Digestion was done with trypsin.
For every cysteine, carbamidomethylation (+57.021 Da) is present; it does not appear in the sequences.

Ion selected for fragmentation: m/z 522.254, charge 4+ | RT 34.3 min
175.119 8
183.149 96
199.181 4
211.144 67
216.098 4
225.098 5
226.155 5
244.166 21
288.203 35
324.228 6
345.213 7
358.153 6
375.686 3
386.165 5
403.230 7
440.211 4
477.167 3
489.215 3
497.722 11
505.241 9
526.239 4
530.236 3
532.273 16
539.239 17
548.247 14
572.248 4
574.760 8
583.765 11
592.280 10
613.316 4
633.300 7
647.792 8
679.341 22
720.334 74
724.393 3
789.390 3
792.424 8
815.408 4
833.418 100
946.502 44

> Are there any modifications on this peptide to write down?
Modifications to report: none.

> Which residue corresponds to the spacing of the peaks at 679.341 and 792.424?
Spacing 113.083 -> leucine or isoleucine (L/I), residue mass 113.084.

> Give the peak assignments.
175.119 [y1] | 288.203 [y2] | 403.230 [y3] | 532.273 [y4] | 679.341 [y5] | 792.424 [y6] | 225.098 [b2] | 613.316 [b5] | 375.686 [b6²⁺] | 440.211 [b7²⁺] | 497.722 [b8²⁺] | 548.247 [b9²⁺] | 583.765 [b10²⁺] | 647.792 [b11²⁺] | 539.239 [b9-H2O²⁺] | 574.760 [b10-H2O²⁺]

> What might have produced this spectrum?
HSLFQHEDTAQLFEDIR
Confidence in the match: confident

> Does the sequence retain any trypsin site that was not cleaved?
No site was missed.